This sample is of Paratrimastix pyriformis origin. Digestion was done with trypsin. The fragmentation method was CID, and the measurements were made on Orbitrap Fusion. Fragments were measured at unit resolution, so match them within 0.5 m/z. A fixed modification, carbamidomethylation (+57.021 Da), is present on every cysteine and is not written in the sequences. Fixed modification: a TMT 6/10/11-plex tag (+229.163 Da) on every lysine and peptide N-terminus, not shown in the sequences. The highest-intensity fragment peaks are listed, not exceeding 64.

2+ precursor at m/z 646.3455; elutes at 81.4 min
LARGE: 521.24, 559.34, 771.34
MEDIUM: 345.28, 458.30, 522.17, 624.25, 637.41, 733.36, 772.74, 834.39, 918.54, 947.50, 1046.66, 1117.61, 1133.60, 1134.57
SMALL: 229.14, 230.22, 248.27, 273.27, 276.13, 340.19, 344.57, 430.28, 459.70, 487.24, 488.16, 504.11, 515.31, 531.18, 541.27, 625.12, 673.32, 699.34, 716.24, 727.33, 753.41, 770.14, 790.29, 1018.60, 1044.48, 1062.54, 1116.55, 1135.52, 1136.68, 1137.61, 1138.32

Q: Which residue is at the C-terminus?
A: That is arginine (R).

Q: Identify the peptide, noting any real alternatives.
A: DITPDFQAR
Confidence in the match: 99%

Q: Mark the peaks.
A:
b1: 345.28
a2: 430.28
b2: 458.30
y4: 521.24
y4+i: 522.17
b3-18: 541.27
b3: 559.34
precursor-18^2: 637.41
y6: 733.36
b5-18: 753.41
b5: 771.34
y7: 834.39
b6: 918.54
y8: 947.50
b7: 1046.66
b8: 1117.61

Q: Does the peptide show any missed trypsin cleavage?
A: No missed cleavages.

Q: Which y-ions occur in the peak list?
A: y4, y6, y7 and y8.

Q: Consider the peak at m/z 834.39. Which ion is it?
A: Identity of m/z 834.39: y7 - the last 7 residues (TPDFQAR), charge 1+.

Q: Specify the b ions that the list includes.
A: b1, b2, b3, b5, b6, b7 and b8.